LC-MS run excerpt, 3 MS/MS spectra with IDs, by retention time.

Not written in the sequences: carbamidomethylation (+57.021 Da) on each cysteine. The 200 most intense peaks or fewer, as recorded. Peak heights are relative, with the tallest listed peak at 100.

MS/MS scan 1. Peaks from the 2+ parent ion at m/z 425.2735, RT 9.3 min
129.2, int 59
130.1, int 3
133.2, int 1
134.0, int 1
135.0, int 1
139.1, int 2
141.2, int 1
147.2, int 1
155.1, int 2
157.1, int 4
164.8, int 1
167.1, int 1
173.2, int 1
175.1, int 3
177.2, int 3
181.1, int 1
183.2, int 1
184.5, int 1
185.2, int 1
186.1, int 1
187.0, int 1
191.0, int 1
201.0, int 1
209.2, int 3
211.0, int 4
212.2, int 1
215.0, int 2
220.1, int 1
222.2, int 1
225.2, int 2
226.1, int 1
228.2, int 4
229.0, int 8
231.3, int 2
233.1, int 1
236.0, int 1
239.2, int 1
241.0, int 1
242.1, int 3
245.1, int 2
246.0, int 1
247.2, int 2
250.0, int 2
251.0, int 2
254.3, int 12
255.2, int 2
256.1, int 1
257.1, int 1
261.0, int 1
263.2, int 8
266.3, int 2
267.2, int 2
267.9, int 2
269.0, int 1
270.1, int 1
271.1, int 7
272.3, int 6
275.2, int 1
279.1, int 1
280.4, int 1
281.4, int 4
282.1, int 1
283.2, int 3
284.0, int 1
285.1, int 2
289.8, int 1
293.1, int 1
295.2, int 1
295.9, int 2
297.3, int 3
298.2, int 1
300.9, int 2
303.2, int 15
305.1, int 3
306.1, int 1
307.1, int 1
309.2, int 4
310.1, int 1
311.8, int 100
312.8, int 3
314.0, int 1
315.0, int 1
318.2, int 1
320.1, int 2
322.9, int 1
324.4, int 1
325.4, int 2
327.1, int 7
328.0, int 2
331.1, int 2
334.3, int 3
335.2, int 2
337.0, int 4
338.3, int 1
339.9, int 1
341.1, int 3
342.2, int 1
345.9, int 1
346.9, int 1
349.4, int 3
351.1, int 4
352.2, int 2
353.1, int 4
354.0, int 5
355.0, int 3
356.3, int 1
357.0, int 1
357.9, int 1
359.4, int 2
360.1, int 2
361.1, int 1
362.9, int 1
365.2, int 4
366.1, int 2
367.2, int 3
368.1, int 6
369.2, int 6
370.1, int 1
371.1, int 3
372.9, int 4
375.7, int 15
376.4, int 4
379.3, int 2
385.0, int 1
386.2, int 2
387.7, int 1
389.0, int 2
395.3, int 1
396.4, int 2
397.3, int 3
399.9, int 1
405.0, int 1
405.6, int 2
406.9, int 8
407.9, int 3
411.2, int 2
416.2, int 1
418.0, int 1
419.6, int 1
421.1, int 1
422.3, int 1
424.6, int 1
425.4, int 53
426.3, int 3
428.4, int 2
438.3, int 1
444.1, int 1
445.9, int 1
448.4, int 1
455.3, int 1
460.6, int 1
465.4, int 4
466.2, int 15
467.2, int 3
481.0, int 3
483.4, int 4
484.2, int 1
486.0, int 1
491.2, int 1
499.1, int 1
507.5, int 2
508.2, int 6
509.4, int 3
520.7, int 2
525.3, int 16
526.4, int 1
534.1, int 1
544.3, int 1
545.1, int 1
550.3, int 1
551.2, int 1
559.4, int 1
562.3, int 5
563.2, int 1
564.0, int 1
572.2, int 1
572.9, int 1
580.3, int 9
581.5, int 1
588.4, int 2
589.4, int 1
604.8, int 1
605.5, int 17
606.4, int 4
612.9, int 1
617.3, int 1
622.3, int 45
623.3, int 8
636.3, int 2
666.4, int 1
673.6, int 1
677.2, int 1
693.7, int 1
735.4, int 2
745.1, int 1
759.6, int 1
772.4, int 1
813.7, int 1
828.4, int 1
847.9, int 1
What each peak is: 175.1: y1 | 525.3: y4 | 622.3: y5 | 311.8: y5++ | 375.7: y6++ | 228.2: b2 | 157.1: y1-H2O | 411.2: y3-NH3 | 605.5: y5-NH3 | 211.0: b2-NH3 | 297.3: a3 | 254.3: y2-H2O or y4-H2O++ | 526.4: y4 iso1 | 606.4: y5-NH3 iso1 | 623.3: y5 iso1
Proposed peptides:
- VKPPRPR 0.99
Theoretical neutral mass: 848.5345 Da | Explained intensity: 33% | Cleavages seen: 4 of 6 | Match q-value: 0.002

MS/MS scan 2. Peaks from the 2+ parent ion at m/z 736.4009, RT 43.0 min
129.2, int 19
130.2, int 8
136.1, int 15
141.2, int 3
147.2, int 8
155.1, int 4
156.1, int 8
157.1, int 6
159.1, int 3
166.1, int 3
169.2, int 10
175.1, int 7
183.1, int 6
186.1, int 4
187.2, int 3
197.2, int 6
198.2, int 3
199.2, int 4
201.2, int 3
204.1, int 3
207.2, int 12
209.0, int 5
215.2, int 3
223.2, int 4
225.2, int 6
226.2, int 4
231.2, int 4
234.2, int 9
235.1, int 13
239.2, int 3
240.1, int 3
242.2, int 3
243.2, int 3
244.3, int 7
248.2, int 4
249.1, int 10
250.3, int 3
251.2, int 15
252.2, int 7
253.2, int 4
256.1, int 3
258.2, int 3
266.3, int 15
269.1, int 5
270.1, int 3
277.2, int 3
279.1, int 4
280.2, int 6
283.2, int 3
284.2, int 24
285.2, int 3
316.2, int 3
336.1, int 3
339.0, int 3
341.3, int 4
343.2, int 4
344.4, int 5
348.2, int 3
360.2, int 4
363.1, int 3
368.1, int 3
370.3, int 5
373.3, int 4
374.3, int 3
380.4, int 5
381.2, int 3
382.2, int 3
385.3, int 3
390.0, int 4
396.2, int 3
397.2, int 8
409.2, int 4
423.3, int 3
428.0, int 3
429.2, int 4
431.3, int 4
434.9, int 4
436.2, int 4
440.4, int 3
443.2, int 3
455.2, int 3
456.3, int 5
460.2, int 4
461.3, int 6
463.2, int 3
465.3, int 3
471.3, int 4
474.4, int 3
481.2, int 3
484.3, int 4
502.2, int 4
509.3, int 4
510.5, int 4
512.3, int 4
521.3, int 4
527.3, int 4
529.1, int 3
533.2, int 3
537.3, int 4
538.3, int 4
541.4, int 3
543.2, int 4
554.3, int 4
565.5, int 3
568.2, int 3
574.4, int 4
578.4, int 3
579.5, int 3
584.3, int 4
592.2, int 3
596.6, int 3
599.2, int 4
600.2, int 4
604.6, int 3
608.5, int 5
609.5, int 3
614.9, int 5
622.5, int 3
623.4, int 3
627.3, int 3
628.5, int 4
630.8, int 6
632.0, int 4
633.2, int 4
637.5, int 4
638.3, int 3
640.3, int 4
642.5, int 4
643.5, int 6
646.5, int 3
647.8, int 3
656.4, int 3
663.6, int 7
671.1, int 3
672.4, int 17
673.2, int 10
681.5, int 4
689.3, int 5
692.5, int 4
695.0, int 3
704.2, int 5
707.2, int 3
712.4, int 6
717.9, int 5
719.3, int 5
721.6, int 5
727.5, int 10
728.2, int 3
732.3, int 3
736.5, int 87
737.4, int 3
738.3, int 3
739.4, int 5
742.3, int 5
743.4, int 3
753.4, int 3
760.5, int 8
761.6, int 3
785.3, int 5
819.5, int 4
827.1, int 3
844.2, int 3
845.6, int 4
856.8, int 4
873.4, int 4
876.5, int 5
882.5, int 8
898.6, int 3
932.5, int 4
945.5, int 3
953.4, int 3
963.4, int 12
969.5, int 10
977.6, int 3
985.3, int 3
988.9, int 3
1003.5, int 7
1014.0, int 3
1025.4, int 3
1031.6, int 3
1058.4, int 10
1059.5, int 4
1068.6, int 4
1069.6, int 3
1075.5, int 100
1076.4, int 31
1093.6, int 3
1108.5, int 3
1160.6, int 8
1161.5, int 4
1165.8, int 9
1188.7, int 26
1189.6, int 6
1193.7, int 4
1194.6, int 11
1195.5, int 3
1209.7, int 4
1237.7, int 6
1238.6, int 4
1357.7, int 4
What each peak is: 284.2: y2 | 397.2: y3 | 512.3: y4 | 599.2: y5 | 341.3: b3 | 455.2: b4 | 873.4: b8 | 1075.5: b10 | 1188.7: b11 | 266.3: y2-H2O | 584.3: b5-H2O | 1058.4: b10-NH3 | 129.2: a1 | 242.2: a2 | 727.5: prec-H2O++ | 1059.5: b10-NH3 iso1 | 1076.4: b10 iso1 | 1189.6: b11 iso1
Proposed peptides:
- RLANFASLSDLHK 0.99
Theoretical neutral mass: 1470.7943 Da | Explained intensity: 23% | Cleavages seen: 6 of 12 | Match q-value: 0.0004

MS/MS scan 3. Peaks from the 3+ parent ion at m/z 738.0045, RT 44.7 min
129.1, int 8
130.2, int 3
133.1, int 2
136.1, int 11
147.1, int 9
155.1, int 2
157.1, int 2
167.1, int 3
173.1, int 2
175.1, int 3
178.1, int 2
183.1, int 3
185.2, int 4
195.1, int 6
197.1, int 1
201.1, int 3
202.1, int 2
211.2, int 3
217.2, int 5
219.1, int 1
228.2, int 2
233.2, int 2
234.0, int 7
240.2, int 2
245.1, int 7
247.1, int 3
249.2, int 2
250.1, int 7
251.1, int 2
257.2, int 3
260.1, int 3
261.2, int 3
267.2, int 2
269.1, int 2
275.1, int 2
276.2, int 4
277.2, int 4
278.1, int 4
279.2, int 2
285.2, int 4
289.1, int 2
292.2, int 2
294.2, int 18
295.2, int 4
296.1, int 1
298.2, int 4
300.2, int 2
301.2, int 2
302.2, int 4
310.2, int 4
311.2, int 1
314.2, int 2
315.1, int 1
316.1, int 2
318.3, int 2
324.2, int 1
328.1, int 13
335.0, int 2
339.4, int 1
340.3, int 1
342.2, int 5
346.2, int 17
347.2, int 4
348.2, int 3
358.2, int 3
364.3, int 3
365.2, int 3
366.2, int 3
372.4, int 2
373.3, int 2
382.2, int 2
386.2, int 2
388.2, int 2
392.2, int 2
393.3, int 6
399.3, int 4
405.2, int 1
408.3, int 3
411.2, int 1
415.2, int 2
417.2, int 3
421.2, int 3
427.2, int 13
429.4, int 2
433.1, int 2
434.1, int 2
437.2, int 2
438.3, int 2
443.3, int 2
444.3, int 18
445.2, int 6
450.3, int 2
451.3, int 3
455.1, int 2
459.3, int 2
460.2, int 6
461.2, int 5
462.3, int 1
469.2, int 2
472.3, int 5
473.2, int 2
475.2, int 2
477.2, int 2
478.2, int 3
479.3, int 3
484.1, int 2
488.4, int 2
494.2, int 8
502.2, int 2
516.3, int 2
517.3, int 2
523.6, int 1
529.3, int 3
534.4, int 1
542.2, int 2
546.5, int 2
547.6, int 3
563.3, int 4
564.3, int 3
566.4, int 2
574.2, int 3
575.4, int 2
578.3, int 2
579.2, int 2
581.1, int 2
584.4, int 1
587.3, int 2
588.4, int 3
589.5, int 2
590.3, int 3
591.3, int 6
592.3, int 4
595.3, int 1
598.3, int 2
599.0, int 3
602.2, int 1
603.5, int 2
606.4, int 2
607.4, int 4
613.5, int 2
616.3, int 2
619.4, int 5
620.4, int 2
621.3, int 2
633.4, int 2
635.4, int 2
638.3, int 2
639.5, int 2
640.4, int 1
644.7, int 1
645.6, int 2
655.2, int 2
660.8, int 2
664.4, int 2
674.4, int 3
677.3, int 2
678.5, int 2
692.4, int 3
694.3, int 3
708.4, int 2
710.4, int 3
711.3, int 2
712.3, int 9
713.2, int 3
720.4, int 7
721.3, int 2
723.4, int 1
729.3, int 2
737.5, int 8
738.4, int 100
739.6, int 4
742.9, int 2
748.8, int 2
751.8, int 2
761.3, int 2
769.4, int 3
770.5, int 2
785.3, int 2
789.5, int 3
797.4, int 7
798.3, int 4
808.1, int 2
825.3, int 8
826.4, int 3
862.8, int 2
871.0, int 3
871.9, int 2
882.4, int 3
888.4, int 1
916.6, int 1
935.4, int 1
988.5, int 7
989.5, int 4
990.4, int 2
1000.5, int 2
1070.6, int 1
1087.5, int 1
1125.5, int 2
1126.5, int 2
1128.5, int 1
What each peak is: 147.1: y1 | 310.2: y2 | 438.3: y3 | 598.3: y4 | 655.2: y5 | 328.1: y5++ | 712.3: y6 | 825.3: y7 | 988.5: y8 | 1125.5: y9 | 563.3: y9++ | 405.2: y10+++ | 720.4: y12++ | 748.8: y13++ | 797.4: y14++ | 871.0: y15++ | 472.3: b4 | 1000.5: b9 | 1087.5: b10 | 888.4: b16++ | 129.1: y1-H2O | 292.2: y2-H2O | 260.1: b2-H2O | 602.2: b5-NH3 | 250.1: a2 | 136.1: Y immonium | 473.2: b4 iso1 | 713.2: y6 iso1 | 826.4: y7 iso1 | 989.5: y8 iso1 | 1126.5: y9 iso1
Proposed peptides:
- NYGHFPGINSHYLGGCQYK 0.99
Theoretical neutral mass: 2210.9956 Da | Explained intensity: 19% | Cleavages seen: 14 of 18 | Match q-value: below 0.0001

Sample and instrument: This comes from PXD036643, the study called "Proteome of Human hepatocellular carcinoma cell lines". Taxon: Homo sapiens. Digestion enzyme: trypsin. The peptide ions were fragmented by HCD; the mass spectrometer was Q Exactive HF. Fragment tolerance: 0.5 m/z.